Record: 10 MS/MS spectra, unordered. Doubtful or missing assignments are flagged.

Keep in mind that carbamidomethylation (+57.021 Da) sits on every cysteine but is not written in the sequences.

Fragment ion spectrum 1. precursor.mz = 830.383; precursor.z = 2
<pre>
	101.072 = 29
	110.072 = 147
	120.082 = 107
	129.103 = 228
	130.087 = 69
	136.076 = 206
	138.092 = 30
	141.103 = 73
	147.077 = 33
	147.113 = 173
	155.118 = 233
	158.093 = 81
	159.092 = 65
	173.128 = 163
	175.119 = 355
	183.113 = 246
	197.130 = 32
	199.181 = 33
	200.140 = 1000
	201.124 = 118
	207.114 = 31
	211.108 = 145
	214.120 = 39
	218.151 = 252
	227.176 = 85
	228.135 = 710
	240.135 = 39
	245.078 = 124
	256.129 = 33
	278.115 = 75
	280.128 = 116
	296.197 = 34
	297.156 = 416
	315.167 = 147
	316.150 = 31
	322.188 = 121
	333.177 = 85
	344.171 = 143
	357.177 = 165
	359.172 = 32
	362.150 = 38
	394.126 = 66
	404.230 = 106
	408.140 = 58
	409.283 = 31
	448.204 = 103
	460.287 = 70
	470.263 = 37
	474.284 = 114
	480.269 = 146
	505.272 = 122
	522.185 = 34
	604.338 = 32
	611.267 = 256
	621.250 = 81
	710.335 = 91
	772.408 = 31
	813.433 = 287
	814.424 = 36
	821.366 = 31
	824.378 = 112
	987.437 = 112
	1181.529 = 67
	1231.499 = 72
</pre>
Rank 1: NLSIDEYNVYDDAK selected as M+1
Match confidence: secure, 99%
Assigned peaks: y1 (147.113), y2 (218.151), y3 (333.177), y4 (448.204), y5 (611.267), y6 (710.335), y7 (824.378), y8 (987.437), b2 (228.135), b3 (315.167), y1-18 (129.103), y1-17 (130.087), y2-17 (201.124), y3-17 (316.150), b2-17 (211.108), b3-18 (297.156), a2 (200.140), p-17^2+ (821.366), NV internal (214.120), DE internal (245.078), YN internal (278.115), YDD internal (394.126), DEY internal (408.140), DEYN internal (522.185), immonium Y (136.076)

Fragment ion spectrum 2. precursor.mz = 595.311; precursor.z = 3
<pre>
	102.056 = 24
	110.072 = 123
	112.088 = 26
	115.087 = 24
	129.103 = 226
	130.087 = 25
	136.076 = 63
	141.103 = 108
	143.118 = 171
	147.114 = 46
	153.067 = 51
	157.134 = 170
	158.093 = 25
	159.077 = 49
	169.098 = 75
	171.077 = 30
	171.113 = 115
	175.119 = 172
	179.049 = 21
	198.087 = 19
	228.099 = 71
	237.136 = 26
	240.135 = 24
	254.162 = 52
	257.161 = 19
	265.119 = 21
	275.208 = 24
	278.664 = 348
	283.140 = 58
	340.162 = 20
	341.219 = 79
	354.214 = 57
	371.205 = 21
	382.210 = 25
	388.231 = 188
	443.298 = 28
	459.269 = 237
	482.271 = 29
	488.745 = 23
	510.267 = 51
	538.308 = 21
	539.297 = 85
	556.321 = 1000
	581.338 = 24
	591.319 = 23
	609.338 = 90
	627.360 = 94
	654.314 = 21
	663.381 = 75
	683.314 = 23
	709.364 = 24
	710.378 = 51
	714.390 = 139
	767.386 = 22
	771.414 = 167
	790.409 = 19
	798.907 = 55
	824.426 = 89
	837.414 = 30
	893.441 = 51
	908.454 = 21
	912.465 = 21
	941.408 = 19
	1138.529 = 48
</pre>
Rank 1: GLTTHVTGGSTGSAPAGGVR selected as M+1
Match confidence: secure, 99%
Assigned peaks: y1 (175.119), y4 (388.231), y5 (459.269), y6 (556.321), y6^2+ (278.664), y7 (627.360), y8 (714.390), y9 (771.414), b2 (171.113), b5 (510.267), b6 (609.338), b7 (710.378), b9 (824.426), y1-17 (158.093), y2-17 (257.161), y4-17 (371.205), y6-17 (539.297), b10-18 (893.441), a2 (143.118), a5 (482.271), a6 (581.338), AP-28 internal (141.103), TG internal (159.077), AP internal (169.098), HV internal (237.136), APA internal (240.135), PAGG internal (283.140), TTH internal (340.162), PAGGV internal (382.210), immonium H (110.072), immonium R-17 (112.088)

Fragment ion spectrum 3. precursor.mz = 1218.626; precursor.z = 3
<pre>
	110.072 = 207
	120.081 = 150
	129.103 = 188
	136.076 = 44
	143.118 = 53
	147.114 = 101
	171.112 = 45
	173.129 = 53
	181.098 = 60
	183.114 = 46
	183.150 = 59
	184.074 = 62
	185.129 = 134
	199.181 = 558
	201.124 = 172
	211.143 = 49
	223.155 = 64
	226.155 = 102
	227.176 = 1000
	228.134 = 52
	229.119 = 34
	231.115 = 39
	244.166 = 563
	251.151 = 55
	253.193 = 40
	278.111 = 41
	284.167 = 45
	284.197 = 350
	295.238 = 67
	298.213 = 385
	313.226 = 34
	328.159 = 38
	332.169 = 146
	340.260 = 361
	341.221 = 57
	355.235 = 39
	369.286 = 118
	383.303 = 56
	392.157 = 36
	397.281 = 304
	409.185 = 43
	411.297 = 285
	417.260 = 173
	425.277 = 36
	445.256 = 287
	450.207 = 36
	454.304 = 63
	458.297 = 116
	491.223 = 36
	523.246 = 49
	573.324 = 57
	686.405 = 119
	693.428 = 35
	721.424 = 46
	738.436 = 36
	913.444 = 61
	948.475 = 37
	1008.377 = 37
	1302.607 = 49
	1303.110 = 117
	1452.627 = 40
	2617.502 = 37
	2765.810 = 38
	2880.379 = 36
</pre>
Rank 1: ILIAVGGNPTIPPHIPGSEYGTNSDGFFDIDTLPK selected as M+1
Match confidence: favoured, 75%
Alternative assignments: ILIAVGGNPTIPPHIPGSEYGTN(+0.98)SDGFFDIDTLPK, outside chance, 10%; ILIAVGGN(+0.98)PTIPPHIPGSEYGTNSDGFFDIDTLPK, outside chance, 5%
The extra dalton could be deamidation or an isotope peak.
Assigned peaks (first sequence): y1 (147.114), y2 (244.166), y4 (458.297), y5 (573.324), y6 (686.405), y24^2+ (1302.607), b2 (227.176), b3 (340.260), b4 (411.297), y1-18 (129.103), y2-18 (226.155), b8-17 (721.424), b15-18^2+ (738.436), a2 (199.181), a4 (383.303), AV-28 internal (143.118), AV internal (171.112), IP-28 internal (183.150), IA internal (185.129), DI-28 internal (201.124), IP internal (211.143), HI-28 internal (223.155), AVG internal (228.134), DI internal (229.119), HI internal (251.151), IAV internal (284.197), LIA internal (298.213), VGGN internal (328.159), IAVG internal (341.221), LIAV internal (397.281), IPPH internal (445.256), immonium H (110.072), immonium F (120.081), immonium Y (136.076), y24^2+ M+1 (1303.110)

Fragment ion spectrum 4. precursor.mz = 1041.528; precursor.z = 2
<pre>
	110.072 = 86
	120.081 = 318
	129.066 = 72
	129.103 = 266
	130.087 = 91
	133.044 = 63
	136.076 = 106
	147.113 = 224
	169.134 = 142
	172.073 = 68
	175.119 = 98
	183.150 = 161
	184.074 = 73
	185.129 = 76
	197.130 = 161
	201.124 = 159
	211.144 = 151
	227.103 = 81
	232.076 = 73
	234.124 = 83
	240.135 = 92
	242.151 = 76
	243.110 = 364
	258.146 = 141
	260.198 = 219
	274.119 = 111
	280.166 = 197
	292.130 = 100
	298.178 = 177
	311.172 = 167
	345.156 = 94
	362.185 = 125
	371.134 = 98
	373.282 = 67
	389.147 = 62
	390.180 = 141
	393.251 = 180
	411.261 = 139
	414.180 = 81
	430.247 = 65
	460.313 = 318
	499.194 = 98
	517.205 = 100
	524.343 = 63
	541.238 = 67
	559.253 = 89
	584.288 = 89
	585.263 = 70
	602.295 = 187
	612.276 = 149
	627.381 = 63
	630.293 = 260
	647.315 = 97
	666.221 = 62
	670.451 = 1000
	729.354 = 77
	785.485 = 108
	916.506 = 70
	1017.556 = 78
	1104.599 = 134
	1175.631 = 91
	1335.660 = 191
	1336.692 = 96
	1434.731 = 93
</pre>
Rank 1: AGNFSGLVCASTMDPISILK selected as M+1
Match confidence: secure, 99%
Assigned peaks: y1 (147.113), y2 (260.198), y3 (373.282), y4 (460.313), y6 (670.451), y7 (785.485), y8 (916.506), y9 (1017.556), y10 (1104.599), y11 (1175.631), y12 (1335.660), y13 (1434.731), b2 (129.066), b3 (243.110), b4 (390.180), b7 (647.315), y1-18 (129.103), y1-17 (130.087), b6-17 (517.205), b7-17 (630.293), b8-17 (729.354), a4 (362.185), GN internal (172.073), PI-28 internal (183.150), IS internal (201.124), PI internal (211.144), CA internal (232.076), SGL-18 internal (240.135), SGL internal (258.146), FSG-18 internal (274.119), PIS-18 internal (280.166), FSG internal (292.130), PIS internal (298.178), PISI internal (411.261), PISIL internal (524.343), immonium F (120.081), immonium C(cam) (133.044)

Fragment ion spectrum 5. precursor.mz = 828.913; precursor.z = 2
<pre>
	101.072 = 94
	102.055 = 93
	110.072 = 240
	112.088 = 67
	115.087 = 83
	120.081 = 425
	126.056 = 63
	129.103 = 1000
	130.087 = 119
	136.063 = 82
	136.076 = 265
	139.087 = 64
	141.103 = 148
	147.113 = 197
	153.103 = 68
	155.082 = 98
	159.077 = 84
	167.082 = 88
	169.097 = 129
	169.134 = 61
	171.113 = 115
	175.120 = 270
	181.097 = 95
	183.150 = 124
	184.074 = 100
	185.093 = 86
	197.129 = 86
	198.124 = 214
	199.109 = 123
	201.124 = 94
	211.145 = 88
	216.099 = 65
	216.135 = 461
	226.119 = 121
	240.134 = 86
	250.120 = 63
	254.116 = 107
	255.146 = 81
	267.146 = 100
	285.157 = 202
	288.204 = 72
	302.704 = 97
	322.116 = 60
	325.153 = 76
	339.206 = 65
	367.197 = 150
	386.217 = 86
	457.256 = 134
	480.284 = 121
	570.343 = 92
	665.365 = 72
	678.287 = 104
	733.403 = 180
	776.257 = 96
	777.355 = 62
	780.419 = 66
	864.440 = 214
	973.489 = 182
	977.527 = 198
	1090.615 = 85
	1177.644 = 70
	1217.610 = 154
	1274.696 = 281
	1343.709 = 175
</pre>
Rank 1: SKS(+79.97)PSLLMYLAGGRP
Match confidence: secure, 99%
Assigned peaks: y4 (386.217), y5 (457.256), y6 (570.343), y7 (733.403), y8 (864.440), y9 (977.527), y10 (1090.615), y11 (1177.644), y12 (1274.696), b2 (216.135), y2-17 (255.146), y13-98 (1343.709), b2-18 (198.124), b2-17 (199.109), b3-98 (285.157), immonium R-17 (112.088), immonium Y (136.076)

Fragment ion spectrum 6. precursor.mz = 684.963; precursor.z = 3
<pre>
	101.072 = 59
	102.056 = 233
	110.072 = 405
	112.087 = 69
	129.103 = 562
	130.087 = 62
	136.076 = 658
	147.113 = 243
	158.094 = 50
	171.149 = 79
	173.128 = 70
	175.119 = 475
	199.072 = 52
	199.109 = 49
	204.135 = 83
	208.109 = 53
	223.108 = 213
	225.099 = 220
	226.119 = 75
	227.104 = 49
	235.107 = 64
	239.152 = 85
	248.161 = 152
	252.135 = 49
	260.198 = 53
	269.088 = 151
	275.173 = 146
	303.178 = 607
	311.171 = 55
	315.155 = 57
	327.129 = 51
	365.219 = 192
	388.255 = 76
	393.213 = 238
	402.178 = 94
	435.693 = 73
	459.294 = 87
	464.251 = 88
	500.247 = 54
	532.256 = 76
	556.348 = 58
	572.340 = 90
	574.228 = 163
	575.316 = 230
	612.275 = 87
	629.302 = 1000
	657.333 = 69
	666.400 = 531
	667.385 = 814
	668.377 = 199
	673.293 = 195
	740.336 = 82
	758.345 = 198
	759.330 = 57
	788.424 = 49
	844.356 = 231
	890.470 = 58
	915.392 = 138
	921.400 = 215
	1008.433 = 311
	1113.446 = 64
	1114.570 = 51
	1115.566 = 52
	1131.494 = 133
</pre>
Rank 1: TYHGDVGNAESYEPNDQR selected as M+1
Match confidence: secure, 99%
Assigned peaks: y1 (175.119), y2 (303.178), y4 (532.256), y5 (629.302), y5^2+ (315.155), y6 (758.345), y7 (921.400), y8 (1008.433), b3 (402.178), b5 (574.228), b6 (673.293), b8 (844.356), b9 (915.392), y1-17 (158.094), y5-17 (612.275), y6-18 (740.336), b11-18 (1113.446), EP-28 internal (199.109), EP internal (227.104), PND internal (327.129), immonium Q (101.072), immonium E (102.056), immonium H (110.072), immonium R-17 (112.087), immonium Y (136.076)

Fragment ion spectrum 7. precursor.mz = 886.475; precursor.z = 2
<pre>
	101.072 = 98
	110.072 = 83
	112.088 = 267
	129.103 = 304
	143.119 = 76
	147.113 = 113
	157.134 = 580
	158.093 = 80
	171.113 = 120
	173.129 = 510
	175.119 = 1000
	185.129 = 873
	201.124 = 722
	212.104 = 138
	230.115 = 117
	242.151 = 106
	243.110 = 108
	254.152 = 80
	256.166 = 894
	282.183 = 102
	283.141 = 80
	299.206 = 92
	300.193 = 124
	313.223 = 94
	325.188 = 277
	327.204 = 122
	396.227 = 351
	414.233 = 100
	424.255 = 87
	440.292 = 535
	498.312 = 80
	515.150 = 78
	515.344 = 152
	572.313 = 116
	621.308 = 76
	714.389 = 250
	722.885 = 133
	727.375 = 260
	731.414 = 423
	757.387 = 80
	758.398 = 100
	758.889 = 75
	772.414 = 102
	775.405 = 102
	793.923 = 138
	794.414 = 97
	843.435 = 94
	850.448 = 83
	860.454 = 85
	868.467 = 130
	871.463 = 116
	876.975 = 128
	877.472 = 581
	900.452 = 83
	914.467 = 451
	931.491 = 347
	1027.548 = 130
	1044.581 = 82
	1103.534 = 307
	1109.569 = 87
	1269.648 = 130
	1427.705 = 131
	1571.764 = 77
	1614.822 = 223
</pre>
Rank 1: ALAASANQIAESEAIRR selected as M+1
Match confidence: secure, 99%
Assigned peaks: y1 (175.119), y4 (515.344), y6 (731.414), y7 (860.454), y8 (931.491), y9 (1044.581), y13^2+ (722.885), y14^2+ (758.398), y15^2+ (793.923), y16^2+ (850.448), b2 (185.129), b3 (256.166), b4 (327.204), b5 (414.233), b8 (727.375), y1-17 (158.093), y4-17 (498.312), y6-17 (714.389), y7-17 (843.435), y8-17 (914.467), y9-17 (1027.548), y11-17 (1269.648), y13-17 (1427.705), b5-18 (396.227), b12-18 (1109.569), a2 (157.134), a4 (299.206), p-18^2+ (876.975), p-17^2+ (877.472), AAS-18 internal (212.104), AAS internal (230.115), QI internal (242.151), NQ internal (243.110), immonium Q (101.072), immonium R-17 (112.088)

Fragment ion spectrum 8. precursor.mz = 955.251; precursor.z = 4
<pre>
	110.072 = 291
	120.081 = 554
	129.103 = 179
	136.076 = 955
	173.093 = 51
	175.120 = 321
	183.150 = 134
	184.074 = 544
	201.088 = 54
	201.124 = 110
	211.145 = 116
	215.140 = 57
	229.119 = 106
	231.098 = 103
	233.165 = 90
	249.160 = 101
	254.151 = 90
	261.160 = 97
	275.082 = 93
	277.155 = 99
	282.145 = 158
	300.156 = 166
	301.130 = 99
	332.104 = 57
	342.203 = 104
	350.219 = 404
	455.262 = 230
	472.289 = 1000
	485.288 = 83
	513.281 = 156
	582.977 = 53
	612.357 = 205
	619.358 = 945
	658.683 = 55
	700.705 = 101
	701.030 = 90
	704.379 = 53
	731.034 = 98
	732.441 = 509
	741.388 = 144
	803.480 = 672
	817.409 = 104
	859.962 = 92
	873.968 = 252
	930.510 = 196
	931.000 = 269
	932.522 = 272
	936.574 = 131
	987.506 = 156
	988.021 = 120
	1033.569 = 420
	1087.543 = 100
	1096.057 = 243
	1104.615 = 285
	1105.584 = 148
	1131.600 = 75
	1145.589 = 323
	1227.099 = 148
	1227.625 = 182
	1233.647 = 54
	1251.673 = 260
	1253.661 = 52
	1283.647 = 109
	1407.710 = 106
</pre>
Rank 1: VLHYVEKPESHISNLINCGVYLFATEAIFPSIR selected as M+1
Match confidence: secure, 98%
Assigned peaks: y1 (175.120), y4 (472.289), y5 (619.358), y6 (732.441), y7 (803.480), y8 (932.522), y9 (1033.569), y10 (1104.615), y11 (1251.673), b3 (350.219), b4 (513.281), b5 (612.357), b6 (741.388), b14^2+ (817.409), b15^2+ (873.968), b15^3+ (582.977), b16^2+ (930.510), b17^3+ (658.683), b19^2+ (1096.057), b19^3+ (731.034), b20^2+ (1145.589), b21^2+ (1227.099), b22^2+ (1283.647), y4-17 (455.262), y11-18 (1233.647), b19-17^2+ (1087.543), a4 (485.288), AT internal (173.093), EA internal (201.088), IS internal (201.124), VE internal (229.119), TE internal (231.098), LF-28 internal (233.165), YL-28 internal (249.160), LF internal (261.160), NC internal (275.082), YL internal (277.155), HY internal (301.130), NCG internal (332.104), immonium H (110.072), immonium F (120.081), immonium Y (136.076)

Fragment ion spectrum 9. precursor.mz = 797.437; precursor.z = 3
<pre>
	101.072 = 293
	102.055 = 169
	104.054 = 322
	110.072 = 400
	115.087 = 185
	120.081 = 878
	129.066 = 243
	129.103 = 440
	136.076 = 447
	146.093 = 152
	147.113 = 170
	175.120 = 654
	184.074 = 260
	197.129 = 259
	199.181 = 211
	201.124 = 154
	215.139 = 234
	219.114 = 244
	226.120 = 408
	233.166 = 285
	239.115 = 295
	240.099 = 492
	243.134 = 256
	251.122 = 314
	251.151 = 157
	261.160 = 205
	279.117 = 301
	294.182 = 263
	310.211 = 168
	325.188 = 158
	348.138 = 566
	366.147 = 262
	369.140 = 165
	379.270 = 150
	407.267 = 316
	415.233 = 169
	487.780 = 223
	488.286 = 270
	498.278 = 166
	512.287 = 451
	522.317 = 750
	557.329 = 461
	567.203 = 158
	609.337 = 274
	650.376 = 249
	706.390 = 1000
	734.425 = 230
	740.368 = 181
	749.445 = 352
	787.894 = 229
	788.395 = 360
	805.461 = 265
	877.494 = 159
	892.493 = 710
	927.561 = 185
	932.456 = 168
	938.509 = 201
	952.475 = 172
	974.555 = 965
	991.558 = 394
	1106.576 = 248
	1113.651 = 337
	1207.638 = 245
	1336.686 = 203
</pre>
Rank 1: ATNFLFHTLLQEPQVQPHLR selected as M+1
Match confidence: probable, 85%
Alternative assignments: other, outside chance, 15%
Assigned peaks: y1 (175.120), y4 (522.317), y5 (650.376), y6 (749.445), y7 (877.494), y8 (974.555), y8^2+ (487.780), b8 (932.456), PQV internal (325.188), immonium Q (101.072), immonium E (102.055), immonium H (110.072), immonium F (120.081), y8^2+ M+1 (488.286)

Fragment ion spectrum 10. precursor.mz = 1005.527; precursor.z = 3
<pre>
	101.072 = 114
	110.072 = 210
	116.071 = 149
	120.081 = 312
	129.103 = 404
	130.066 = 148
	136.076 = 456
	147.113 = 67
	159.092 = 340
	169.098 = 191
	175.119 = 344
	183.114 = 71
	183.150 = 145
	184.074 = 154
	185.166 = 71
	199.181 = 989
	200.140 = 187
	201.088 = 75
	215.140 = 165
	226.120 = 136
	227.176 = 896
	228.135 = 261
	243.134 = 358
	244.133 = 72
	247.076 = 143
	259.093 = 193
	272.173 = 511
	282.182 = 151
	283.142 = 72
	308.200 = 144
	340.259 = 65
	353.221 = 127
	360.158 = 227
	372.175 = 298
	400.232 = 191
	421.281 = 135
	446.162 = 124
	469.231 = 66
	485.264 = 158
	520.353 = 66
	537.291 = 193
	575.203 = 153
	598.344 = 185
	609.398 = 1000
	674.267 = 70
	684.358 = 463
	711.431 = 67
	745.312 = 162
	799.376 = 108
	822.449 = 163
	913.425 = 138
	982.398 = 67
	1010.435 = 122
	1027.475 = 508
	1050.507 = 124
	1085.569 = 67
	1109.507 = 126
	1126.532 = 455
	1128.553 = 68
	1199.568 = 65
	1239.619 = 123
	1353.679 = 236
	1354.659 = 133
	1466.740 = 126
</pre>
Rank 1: LLIEEIMDKWYLINIVNNDFHQPR selected as M+1
Match confidence: secure, 99%
Assigned peaks: y1 (175.119), y2 (272.173), y3 (400.232), y4 (537.291), y5 (684.358), y6 (799.376), y7 (913.425), y8 (1027.475), y9 (1126.532), y10 (1239.619), y11 (1353.679), y12 (1466.740), b2 (227.176), b3 (340.259), b5 (598.344), b6 (711.431), y8-17 (1010.435), y9-17 (1109.507), b13-17^2+ (822.449), a2 (199.181), IN-28 internal (200.140), IE-28 internal (215.140), QP internal (226.120), IN internal (228.135), IE internal (243.134), MD internal (247.076), EE internal (259.093), IMD internal (360.158), IEE internal (372.175), LIEE internal (485.264), immonium Q (101.072), immonium H (110.072), immonium F (120.081), immonium Y (136.076), immonium W (159.092)

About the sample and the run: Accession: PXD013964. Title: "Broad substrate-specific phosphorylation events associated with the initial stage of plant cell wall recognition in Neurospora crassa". Material from Neurospora crassa was analysed. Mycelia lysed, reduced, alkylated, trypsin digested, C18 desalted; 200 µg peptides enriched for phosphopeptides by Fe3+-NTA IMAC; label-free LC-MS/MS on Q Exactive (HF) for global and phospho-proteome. The protein sample was treated with trypsin for digestion.